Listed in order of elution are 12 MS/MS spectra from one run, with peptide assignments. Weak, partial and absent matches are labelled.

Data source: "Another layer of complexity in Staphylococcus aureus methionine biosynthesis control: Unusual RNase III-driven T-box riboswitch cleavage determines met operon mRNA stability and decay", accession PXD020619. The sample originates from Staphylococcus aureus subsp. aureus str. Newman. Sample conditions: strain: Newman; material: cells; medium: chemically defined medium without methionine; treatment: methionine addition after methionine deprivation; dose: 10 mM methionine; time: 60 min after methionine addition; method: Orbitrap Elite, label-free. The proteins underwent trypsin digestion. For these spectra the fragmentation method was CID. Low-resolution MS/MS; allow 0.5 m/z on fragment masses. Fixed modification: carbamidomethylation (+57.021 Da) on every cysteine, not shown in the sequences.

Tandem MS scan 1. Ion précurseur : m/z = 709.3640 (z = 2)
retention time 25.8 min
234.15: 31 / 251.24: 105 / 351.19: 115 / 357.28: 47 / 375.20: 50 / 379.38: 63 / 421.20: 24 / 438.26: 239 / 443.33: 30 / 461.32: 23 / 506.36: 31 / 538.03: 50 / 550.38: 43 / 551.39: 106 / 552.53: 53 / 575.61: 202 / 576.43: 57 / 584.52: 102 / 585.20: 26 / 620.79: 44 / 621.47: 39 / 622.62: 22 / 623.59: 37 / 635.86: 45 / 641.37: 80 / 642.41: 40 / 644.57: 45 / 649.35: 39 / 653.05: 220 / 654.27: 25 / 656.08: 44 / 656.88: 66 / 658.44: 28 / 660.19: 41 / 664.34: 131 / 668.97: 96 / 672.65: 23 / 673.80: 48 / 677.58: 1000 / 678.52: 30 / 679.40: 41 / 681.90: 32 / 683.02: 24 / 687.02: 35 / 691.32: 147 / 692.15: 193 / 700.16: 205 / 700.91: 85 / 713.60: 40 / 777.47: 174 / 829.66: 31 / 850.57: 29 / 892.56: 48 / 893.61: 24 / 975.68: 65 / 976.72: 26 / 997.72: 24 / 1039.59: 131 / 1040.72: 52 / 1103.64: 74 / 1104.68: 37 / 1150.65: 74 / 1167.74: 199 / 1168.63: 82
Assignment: LHQFDKVEM(+15.99)VR (99%)
Mods: oxidation on M9; Backbone bonds with an ion: 8 of 10; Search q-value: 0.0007; Species: Staphylococcus aureus
Matched peaks: [(251.24, "b2"), (351.19, "a3"), (379.38, "b3"), (421.20, "y3"), (550.38, "y4"), (584.52, "y9(2+)"), (641.37, "b5"), (642.41, "b5+i"), (649.35, "y5"), (653.05, "y10(2+)"), (777.47, "y6"), (850.57, "b7-H2O"), (892.56, "y7"), (893.61, "y7+i"), (997.72, "b8"), (1039.59, "y8"), (1040.72, "y8+i"), (1150.65, "y9-NH3"), (1167.74, "y9"), (1168.63, "y9+i")]

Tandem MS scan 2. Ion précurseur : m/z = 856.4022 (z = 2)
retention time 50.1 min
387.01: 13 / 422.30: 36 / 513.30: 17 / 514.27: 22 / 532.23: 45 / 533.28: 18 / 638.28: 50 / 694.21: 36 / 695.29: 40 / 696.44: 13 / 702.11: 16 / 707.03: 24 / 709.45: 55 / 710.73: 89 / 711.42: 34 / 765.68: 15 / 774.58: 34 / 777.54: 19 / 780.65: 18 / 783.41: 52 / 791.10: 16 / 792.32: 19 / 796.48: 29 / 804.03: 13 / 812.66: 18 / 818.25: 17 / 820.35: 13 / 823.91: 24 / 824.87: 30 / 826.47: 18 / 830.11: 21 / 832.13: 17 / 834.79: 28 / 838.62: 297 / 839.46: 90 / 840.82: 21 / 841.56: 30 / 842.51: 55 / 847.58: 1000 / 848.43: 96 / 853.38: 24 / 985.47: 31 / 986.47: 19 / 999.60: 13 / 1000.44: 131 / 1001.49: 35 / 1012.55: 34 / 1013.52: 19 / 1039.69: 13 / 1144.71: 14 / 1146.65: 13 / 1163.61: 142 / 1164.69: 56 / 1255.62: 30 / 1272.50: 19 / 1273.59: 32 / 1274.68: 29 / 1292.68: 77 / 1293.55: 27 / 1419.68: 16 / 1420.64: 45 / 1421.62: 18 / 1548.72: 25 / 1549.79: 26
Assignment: QYKEYFGSASEFQK (99%)
Mods: none; Backbone bonds with an ion: 8 of 13; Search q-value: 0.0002; Species: Staphylococcus aureus
Matched peaks: [(422.30, "y3"), (532.23, "b4-NH3"), (638.28, "y5"), (695.29, "b5-NH3"), (696.44, "b5-NH3+i"), (709.45, "y6"), (796.48, "y7"), (841.56, "b6-H2O"), (842.51, "b6-NH3"), (847.58, "precursor-H2O(2+)"), (853.38, "y8"), (985.47, "b8-H2O"), (1000.44, "y9"), (1001.49, "y9+i"), (1163.61, "y10"), (1164.69, "y10+i"), (1273.59, "b11-NH3"), (1292.68, "y11"), (1293.55, "y11+i"), (1419.68, "b12-H2O"), (1548.72, "b13-NH3"), (1549.79, "b13-NH3+i")]

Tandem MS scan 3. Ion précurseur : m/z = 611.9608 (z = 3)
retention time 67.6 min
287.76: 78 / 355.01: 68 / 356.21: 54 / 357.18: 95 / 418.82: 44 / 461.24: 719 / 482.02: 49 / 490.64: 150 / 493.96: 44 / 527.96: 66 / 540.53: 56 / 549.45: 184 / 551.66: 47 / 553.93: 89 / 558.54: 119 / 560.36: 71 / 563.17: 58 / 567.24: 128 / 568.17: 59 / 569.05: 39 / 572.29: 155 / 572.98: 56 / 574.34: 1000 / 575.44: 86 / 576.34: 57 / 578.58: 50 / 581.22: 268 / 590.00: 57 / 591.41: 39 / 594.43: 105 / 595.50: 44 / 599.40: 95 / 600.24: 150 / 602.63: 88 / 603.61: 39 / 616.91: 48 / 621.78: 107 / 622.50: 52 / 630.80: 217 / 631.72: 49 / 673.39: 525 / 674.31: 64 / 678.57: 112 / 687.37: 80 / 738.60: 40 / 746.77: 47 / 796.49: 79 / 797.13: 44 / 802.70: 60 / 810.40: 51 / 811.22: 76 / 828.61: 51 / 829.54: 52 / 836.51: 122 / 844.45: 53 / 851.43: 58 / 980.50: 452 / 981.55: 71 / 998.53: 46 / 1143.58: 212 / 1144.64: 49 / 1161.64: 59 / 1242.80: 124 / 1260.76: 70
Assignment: EIM(+15.99)DHLNEYVIGQEK (99%)
Mods: oxidation on M3; Backbone bonds with an ion: 6 of 14; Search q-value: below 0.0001; Species: Staphylococcus aureus
Matched peaks: [(287.76, "y5(2+)"), (418.82, "y7(2+)"), (461.24, "y4"), (490.64, "b8-H2O(2+)"), (540.53, "y9(2+)"), (572.29, "b9-H2O(2+)"), (574.34, "y5"), (575.44, "y5+i"), (581.22, "b9(2+)"), (621.78, "b10-H2O(2+)"), (630.80, "b10(2+)"), (673.39, "y6"), (674.31, "y6+i"), (678.57, "b11-H2O(2+)"), (687.37, "b11(2+)"), (796.49, "y13(2+)"), (836.51, "y7"), (851.43, "b7-H2O"), (980.50, "b8-H2O"), (981.55, "b8-H2O+i"), (998.53, "b8"), (1143.58, "b9-H2O"), (1144.64, "b9-H2O+i"), (1161.64, "b9"), (1260.76, "b10")]

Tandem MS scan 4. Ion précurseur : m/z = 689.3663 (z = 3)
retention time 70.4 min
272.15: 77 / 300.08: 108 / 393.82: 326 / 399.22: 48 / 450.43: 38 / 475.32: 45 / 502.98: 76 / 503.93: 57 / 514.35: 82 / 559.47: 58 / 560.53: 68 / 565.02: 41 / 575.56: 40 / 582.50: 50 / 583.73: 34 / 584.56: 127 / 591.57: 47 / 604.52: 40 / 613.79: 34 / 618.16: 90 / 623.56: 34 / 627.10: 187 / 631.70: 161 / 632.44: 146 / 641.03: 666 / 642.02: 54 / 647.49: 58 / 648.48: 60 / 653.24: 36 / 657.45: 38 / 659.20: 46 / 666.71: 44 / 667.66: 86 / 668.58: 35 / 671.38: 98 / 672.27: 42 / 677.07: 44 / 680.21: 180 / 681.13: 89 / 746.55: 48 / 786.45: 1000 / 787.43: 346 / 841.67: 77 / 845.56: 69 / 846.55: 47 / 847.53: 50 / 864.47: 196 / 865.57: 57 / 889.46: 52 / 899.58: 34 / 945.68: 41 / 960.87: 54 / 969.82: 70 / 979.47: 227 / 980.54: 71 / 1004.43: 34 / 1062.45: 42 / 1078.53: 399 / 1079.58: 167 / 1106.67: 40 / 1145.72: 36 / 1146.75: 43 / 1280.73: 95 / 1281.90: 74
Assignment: KGFKVETVDYLPGDEAGIK (90%)
Mods: none; Backbone bonds with an ion: 6 of 18; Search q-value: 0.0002; Species: Staphylococcus aureus
Matched peaks: [(300.08, "y3-NH3"), (393.82, "y8(2+)"), (450.43, "y9(2+)"), (502.98, "b9(2+)"), (584.56, "b10(2+)"), (632.44, "y6"), (641.03, "b11(2+) or b18(3+)"), (671.38, "b6-H2O or y7-H2O"), (786.45, "y8"), (787.43, "y8+i"), (889.46, "b8"), (899.58, "y9"), (969.82, "y18(2+)"), (1004.43, "b9"), (1062.45, "y10"), (1280.73, "b11"), (1281.90, "b11+i")]

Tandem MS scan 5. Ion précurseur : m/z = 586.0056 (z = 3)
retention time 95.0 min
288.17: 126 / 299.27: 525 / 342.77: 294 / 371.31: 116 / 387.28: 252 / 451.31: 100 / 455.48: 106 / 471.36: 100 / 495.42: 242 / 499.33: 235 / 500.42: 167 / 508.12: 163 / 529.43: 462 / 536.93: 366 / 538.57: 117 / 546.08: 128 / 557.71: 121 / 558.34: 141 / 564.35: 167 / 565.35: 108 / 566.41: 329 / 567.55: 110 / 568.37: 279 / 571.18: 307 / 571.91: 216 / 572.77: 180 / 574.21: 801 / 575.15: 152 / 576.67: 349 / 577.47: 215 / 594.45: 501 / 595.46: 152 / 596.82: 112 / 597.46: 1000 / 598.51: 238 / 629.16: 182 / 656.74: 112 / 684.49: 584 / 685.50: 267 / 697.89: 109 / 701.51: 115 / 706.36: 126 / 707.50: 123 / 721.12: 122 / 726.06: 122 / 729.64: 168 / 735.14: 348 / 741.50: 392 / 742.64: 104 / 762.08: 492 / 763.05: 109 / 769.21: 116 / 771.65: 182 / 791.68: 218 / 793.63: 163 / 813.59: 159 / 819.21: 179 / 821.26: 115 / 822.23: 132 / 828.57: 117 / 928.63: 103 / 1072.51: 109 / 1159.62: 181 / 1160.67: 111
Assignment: KGIPVVFSDESPIVIR (99%)
Mods: none; Backbone bonds with an ion: 12 of 15; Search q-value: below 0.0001; Species: Staphylococcus aureus
Matched peaks: [(288.17, "y2"), (299.27, "b3"), (342.77, "y6(2+)"), (371.31, "b7(2+)"), (387.28, "y3"), (495.42, "b5"), (500.42, "y4"), (536.93, "b10(2+)"), (566.41, "a6"), (594.45, "b6"), (595.46, "b6+i"), (597.46, "y5"), (598.51, "y5+i"), (629.16, "b12(2+)"), (684.49, "y6"), (726.06, "b14-H2O(2+)"), (729.64, "y13(2+)"), (735.14, "b14(2+)"), (741.50, "b7"), (742.64, "b7+i"), (791.68, "b15(2+)"), (813.59, "y7"), (828.57, "b8"), (928.63, "y8"), (1159.62, "b11"), (1160.67, "b11+i")]

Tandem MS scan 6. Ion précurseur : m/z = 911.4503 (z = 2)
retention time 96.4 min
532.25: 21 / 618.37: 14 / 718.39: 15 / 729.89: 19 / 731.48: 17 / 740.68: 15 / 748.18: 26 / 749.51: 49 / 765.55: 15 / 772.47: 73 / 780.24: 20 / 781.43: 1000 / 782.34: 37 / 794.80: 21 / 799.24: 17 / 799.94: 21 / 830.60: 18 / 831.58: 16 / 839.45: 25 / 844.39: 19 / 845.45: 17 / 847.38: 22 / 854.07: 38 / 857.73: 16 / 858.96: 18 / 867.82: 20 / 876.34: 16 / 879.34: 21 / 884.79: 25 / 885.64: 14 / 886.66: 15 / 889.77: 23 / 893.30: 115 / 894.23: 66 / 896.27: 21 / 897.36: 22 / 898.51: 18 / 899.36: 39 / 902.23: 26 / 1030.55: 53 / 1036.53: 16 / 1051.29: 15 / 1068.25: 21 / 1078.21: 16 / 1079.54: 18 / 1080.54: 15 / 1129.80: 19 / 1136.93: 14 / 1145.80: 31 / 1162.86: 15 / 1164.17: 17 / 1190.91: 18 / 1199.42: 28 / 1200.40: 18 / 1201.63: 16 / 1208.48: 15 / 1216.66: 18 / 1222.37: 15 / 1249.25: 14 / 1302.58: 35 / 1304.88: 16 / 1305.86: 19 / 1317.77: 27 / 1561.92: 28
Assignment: FIPM(+15.99)TADGELNIEDIK (90%)
Mods: oxidation on M4; Backbone bonds with an ion: 4 of 15; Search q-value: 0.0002; Species: Staphylococcus aureus
Matched peaks: [(781.43, "y14(2+)"), (1030.55, "y9"), (1145.80, "y10"), (1317.77, "y12"), (1561.92, "y14")]

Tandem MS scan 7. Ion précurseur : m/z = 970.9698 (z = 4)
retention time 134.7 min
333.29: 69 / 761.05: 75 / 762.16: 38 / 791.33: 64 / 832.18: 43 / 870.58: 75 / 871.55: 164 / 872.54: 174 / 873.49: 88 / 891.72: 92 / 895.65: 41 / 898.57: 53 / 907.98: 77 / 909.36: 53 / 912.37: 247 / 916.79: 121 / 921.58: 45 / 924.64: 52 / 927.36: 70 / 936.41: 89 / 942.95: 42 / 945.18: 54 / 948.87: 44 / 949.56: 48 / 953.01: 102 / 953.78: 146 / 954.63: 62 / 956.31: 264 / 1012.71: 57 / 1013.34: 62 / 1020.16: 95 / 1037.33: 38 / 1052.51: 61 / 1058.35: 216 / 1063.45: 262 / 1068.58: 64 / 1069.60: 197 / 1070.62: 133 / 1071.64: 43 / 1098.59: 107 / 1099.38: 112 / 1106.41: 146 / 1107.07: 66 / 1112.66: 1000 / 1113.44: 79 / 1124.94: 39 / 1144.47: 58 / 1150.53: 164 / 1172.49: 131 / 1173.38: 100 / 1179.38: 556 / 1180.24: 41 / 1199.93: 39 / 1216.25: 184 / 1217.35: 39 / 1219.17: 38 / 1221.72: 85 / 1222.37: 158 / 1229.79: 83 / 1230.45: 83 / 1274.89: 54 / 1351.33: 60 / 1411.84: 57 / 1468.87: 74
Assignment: AFQSLYNGHYNQDFATIESTYELSQEELDKIVK (90%)
Mods: none; Backbone bonds with an ion: 11 of 32; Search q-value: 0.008; Species: Staphylococcus aureus
Matched peaks: [(891.72, "y15(2+)"), (956.31, "y16(2+)"), (1012.71, "y17(2+)"), (1020.16, "y26(3+)"), (1063.45, "y18(2+)"), (1098.59, "y19(2+)"), (1112.66, "y28(3+)"), (1172.49, "y20(2+)"), (1179.38, "y30(3+)"), (1221.72, "y31(3+)"), (1229.79, "y21(2+)")]

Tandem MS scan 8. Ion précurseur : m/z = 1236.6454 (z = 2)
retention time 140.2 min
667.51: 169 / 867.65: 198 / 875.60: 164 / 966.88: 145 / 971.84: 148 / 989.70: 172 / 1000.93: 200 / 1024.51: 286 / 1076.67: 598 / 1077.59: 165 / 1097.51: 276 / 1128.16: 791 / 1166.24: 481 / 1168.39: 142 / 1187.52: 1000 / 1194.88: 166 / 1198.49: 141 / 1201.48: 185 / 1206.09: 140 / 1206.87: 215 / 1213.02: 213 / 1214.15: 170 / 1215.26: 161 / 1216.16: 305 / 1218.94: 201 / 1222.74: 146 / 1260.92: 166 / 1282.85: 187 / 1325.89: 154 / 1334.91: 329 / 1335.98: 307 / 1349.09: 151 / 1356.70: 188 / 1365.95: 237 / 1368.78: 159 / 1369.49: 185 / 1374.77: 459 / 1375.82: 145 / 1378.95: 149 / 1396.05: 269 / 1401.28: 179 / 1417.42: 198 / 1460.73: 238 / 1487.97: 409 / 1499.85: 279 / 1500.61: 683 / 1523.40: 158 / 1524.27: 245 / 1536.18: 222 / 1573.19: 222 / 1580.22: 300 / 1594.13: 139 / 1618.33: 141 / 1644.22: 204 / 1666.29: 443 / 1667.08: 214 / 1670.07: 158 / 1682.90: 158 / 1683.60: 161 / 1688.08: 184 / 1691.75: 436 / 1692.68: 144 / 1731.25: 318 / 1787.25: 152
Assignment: LADEGTVVTVLNAISEQDAQASIK (90%)
Mods: none; Backbone bonds with an ion: 7 of 23; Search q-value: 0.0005; Species: Staphylococcus aureus
Matched peaks: [(989.70, "y9"), (1076.67, "y10"), (1077.59, "y10+i"), (1194.88, "b12-H2O"), (1260.92, "y12"), (1356.70, "y13-H2O"), (1374.77, "y13"), (1375.82, "y13+i"), (1378.95, "b14-H2O"), (1487.97, "y14"), (1670.07, "y16-H2O"), (1688.08, "y16"), (1787.25, "y17")]

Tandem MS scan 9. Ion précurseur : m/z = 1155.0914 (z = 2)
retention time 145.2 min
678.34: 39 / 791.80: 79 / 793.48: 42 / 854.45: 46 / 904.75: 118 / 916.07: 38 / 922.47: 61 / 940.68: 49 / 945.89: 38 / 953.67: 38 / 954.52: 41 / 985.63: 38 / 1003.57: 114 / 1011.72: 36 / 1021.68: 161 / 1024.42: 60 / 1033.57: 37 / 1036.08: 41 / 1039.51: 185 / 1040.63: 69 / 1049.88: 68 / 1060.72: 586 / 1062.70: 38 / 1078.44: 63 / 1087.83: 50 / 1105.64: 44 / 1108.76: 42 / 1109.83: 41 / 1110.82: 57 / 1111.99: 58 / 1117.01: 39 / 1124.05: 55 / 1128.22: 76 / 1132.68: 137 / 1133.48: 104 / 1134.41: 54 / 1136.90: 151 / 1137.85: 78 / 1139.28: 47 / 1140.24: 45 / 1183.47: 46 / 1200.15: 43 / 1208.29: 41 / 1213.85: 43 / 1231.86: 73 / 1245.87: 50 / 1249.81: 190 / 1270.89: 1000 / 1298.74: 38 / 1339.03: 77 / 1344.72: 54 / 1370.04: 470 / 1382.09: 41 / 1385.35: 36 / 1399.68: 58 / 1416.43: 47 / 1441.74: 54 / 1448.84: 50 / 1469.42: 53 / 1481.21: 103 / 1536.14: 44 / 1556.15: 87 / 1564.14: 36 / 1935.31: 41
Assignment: SLMSSTM(+15.99)SVVPIPGLDFGVDLK (75%) / SLM(+15.99)SSTMSVVPIPGLDFGVDLK (15%)
Positional isomers that this scan does not fully resolve.
Species: Staphylococcus aureus
Matched peaks for the first candidate: [(793.48, "y7"), (922.47, "b9-H2O"), (940.68, "b9"), (1011.72, "a10"), (1021.68, "b10-H2O"), (1039.51, "b10"), (1040.63, "b10+i"), (1060.72, "y10"), (1108.76, "a11"), (1111.99, "y21(2+)"), (1136.90, "b11"), (1137.85, "b11+i"), (1231.86, "b12-H2O"), (1249.81, "b12"), (1270.89, "y12"), (1370.04, "y13"), (1556.15, "y15"), (1935.31, "b19")]

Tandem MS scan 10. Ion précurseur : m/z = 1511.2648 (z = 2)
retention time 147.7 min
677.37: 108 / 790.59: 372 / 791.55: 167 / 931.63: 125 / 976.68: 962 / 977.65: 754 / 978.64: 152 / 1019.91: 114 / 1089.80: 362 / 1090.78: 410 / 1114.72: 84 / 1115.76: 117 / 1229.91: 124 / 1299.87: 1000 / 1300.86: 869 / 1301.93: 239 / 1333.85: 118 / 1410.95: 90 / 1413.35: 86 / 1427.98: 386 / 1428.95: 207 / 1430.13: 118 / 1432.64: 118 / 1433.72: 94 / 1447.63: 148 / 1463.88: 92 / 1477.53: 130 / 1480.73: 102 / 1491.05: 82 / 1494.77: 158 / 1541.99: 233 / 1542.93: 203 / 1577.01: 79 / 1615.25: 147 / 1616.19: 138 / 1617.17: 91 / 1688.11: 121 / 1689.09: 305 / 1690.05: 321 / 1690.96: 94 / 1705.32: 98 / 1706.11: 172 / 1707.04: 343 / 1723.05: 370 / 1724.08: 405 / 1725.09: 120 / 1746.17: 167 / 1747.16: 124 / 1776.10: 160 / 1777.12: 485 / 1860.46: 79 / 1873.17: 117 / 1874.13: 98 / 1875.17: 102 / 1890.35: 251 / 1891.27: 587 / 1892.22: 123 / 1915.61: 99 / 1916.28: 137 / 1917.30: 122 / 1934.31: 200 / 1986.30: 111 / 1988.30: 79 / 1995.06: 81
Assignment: ATNTLATQFALNSFNQPIIWLCGGLDR (90%)
Mods: only the fixed ones; Backbone bonds with an ion: 9 of 26; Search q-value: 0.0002; Species: Staphylococcus aureus
Matched peaks: [(677.37, "y6"), (790.59, "y7"), (791.55, "y7+i"), (931.63, "b9-NH3"), (976.68, "y8"), (977.65, "y8+i"), (1089.80, "y9"), (1114.72, "b11-H2O"), (1115.76, "b11-NH3"), (1229.91, "b12-NH3"), (1299.87, "y11"), (1300.86, "y11+i"), (1333.85, "b13"), (1410.95, "y12-NH3"), (1427.98, "y12"), (1428.95, "y12+i"), (1463.88, "b14-NH3"), (1541.99, "y13"), (1542.93, "y13+i"), (1577.01, "b15-H2O"), (1689.09, "y14"), (1690.05, "y14+i"), (1723.05, "b16"), (1724.08, "b16+i"), (1776.10, "y15")]

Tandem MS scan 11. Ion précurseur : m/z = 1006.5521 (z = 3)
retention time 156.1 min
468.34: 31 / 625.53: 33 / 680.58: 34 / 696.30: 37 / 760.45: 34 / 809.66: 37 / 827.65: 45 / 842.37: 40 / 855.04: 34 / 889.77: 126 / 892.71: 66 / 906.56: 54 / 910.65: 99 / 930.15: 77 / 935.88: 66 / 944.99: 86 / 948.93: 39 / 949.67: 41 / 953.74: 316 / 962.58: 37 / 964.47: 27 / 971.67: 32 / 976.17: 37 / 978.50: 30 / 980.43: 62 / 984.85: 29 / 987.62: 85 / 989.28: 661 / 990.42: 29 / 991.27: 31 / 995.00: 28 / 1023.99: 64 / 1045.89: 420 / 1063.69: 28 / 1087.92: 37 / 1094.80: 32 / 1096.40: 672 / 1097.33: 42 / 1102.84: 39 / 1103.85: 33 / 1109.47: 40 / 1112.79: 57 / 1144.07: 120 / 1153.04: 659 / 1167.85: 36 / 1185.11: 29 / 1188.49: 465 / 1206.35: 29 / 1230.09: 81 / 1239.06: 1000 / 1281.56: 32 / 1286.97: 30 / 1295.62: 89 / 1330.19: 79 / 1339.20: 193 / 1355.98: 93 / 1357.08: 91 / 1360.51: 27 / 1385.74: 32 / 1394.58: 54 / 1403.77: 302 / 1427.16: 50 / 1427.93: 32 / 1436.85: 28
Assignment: VLESLTALTIAQSFSQLIDDEINQIKK (90%)
Mods: none; Backbone bonds with an ion: 11 of 26; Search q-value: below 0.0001; Species: Staphylococcus aureus
Matched peaks: [(827.65, "b8"), (889.77, "y15(2+)"), (910.65, "b9-H2O"), (944.99, "y16-NH3(2+) or y16-H2O(2+)"), (953.74, "y16(2+)"), (987.62, "y8"), (989.28, "y17(2+)"), (1045.89, "y18(2+)"), (1096.40, "y19(2+)"), (1112.79, "b11"), (1144.07, "y20-NH3(2+) or y20-H2O(2+)"), (1153.04, "y20(2+)"), (1188.49, "y21(2+)"), (1230.09, "y22-H2O(2+) or y22-NH3(2+)"), (1239.06, "y22(2+)"), (1295.62, "y23(2+)"), (1339.20, "y24(2+)")]

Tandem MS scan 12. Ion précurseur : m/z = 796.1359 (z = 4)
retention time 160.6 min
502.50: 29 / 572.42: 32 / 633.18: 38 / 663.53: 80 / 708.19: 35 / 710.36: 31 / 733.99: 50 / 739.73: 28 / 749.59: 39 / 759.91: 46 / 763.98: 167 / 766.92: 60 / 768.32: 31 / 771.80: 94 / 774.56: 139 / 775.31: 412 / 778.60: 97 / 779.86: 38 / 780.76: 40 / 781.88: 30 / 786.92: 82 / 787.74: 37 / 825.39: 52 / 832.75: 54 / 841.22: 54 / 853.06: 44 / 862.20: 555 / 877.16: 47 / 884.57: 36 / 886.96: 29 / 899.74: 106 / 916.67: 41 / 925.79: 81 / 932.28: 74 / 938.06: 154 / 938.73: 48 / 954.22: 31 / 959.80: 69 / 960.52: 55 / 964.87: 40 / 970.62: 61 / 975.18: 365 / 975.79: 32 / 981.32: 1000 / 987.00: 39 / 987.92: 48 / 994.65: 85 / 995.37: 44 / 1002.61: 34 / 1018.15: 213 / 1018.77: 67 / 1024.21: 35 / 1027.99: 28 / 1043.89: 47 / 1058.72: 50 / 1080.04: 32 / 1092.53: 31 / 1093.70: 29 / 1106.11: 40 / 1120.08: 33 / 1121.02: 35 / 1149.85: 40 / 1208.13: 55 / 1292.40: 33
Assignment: IQEDIGLDVLVHGEFERNDM(+15.99)VEFFGEK (90%)
Mods: oxidation on M20; Backbone bonds with an ion: 6 of 26; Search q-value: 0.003; Species: Staphylococcus aureus
Matched peaks: [(759.91, "b14(2+)"), (862.20, "y22(3+)"), (884.57, "b8"), (899.74, "y23(3+)"), (925.79, "y15(2+)"), (938.06, "y24(3+)"), (975.18, "y25-H2O(3+) or y25-NH3(3+)")]